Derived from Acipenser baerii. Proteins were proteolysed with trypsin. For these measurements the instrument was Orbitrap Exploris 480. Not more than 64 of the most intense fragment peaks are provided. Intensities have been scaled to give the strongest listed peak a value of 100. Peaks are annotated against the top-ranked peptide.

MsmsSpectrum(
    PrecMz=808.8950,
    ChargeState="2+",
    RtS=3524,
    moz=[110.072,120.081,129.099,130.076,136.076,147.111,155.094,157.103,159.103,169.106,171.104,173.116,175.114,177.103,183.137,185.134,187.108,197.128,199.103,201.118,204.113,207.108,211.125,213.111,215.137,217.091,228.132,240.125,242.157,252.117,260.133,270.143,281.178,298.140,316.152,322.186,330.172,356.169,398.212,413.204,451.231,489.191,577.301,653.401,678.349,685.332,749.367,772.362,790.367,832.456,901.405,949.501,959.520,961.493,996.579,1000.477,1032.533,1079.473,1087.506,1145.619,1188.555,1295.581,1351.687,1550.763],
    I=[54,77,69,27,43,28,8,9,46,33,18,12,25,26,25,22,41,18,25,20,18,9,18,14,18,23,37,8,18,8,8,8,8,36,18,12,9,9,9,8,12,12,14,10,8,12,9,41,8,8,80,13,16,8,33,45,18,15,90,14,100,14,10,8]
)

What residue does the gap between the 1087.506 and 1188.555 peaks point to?
A gap of 101.049 fits threonine (T), residue mass 101.048.

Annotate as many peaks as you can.
immonium F at 120.081; b2 at 187.108; b3-H2O at 298.140; b3 at 316.152; y2 at 322.186; y3 at 451.231; y5 at 685.332; y6 at 772.362; y7 at 901.405; y8 at 1000.477; y9 at 1087.506; y10 at 1188.555

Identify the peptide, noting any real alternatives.
VSELTSVESSFEFR [99%]

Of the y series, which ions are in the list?
y2, y3, y5, y6, y7, y8, y9 and y10.

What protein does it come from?
Sex hormone-binding globulin (EOD39_19403, A0A444UYB6, Acipenser ruthenus), residues 68 to 81.

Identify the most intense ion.
At m/z 1188.555: y10, corresponding to the last 10 residues (TSVESSFEFR), charge 1+.